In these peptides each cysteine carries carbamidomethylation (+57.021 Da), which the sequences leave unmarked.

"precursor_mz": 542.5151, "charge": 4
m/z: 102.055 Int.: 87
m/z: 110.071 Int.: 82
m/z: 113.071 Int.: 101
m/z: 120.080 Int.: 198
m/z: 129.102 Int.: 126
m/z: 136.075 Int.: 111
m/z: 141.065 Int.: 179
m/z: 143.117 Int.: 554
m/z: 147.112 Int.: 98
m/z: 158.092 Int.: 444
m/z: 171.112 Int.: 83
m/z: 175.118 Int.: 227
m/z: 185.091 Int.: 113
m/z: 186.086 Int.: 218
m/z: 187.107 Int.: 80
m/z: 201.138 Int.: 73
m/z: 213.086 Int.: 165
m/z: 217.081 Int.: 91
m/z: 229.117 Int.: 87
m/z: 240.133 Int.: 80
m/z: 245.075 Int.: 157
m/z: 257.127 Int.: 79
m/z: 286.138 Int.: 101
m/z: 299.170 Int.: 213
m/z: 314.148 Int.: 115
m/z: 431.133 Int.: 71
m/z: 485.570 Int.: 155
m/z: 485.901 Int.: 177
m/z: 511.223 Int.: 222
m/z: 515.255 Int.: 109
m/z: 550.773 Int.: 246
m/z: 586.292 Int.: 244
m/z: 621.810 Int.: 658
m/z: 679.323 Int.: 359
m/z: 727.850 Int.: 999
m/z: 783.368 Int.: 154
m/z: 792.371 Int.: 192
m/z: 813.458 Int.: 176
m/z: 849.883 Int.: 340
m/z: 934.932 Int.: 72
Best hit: NALGIDEPDAAAMHMEIGRR
Probability: 99%
Modifications: none | Theoretical neutral mass: 2166.0310 Da | Error: +0.1 ppm | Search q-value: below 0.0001
Annotation: imm. E = 102.06; imm. H = 110.07; internal-LG-CO = 143.12; a2 = 158.09; internal-LG = 171.11; y1 = 175.12; internal-PD-CO = 185.09; b2 = 186.09; internal-PD = 213.09; internal-DE-CO = 217.08; internal-ID = 229.12; internal-DE = 245.08; internal-GID = 286.14; b3 = 299.17; y13^3+ = 485.57; y13^3+ isotope = 485.90; y8^2+ = 515.26; y9^2+ = 550.77; y10^2+ = 586.29; y11^2+ = 621.81; y12^2+ = 679.32; y13^2+ = 727.85; y14-H2O^2+ = 783.37; y14^2+ = 792.37; y15^2+ = 849.88; y17^2+ = 934.93

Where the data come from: The study asks how loss of mitochondrial tRNA and ribosomal protein genes has reshaped the mitochondrial translation machinery, by comparing proteomes of purified mitochondria, purified chloroplasts and total leaf tissue across flowering plants with different mitochondrial gene content. Two biological replicates were taken per species and sample type. This subset holds the Arabidopsis thaliana purified chloroplast replicates. Conditions of this sample: organism: Arabidopsis thaliana; strain: Col-0; material: purified chloroplasts from rosette leaves; time: about 9 weeks after sowing; medium: potting mix, short day (10 h light); extract: PreOmics iST lysis, S-trap tryptic digest. Proteolysis: trypsin. Fragmentation: HCD; instrument: Q Exactive HF.